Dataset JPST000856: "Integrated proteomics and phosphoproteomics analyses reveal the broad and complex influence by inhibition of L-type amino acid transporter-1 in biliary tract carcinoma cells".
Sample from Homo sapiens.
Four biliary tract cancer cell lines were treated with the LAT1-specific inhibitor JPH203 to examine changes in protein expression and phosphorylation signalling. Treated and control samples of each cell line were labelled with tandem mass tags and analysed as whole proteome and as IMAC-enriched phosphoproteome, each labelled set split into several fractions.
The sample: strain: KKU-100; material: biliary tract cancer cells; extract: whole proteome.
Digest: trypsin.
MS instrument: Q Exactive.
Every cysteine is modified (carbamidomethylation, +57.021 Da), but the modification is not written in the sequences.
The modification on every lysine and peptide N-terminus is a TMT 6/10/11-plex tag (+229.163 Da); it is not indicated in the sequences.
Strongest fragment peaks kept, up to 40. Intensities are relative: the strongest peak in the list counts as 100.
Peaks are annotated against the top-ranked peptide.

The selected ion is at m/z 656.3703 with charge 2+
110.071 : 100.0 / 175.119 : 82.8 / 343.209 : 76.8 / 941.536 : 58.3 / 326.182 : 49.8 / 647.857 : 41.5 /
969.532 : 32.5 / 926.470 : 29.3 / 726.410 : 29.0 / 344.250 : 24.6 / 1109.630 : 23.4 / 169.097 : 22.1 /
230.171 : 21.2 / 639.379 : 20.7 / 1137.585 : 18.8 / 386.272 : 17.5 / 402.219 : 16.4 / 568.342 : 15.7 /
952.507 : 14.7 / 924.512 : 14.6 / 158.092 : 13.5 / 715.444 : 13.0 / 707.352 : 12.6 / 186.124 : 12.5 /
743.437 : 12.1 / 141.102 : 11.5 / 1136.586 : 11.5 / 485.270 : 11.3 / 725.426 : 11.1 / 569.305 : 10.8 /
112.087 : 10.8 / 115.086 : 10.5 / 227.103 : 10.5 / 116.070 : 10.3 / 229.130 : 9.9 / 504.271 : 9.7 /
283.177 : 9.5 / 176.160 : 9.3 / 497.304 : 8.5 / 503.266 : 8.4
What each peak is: 175.119 = y1+ +R; 343.209 = y3+ +PA; 569.305 = y5+ +PE; 926.470 = y10+; 386.272 = b1+ +R; 743.437 = b6+; 969.532 = b8+ +PE; 485.270 = b8++; 158.092 = y1-NH3+; 229.130 = y2-NH3+; 326.182 = y3-NH3+; 497.304 = b3-NH3+; 568.342 = b4-NH3+; 639.379 = b5-NH3+; 725.426 = b6-H2O+; 726.410 = b6-NH3+; 952.507 = b8-NH3+; 715.444 = a6+; 941.536 = a8+; 647.857 = precursor-NH3++; 141.102 = PA-CO internal; 169.097 = PA internal; 227.103 = PE internal; 112.087 = imm R-NH3; 230.171 = whole tag
Call: RGAAASPEPAR
Match confidence: highly likely
Also possible: nothing close
Modifications: only the fixed ones
Precursor error: +0.2 ppm
Intensity explained: 68%
Cleavages seen: 4 of 10
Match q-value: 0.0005
From protein: Matrix-remodeling-associated protein 7 (MXRA7, P84157)
Neutral mass: 1310.726 Da
Residues the ladder does not order: G2-S6, P7-E8, P9-A10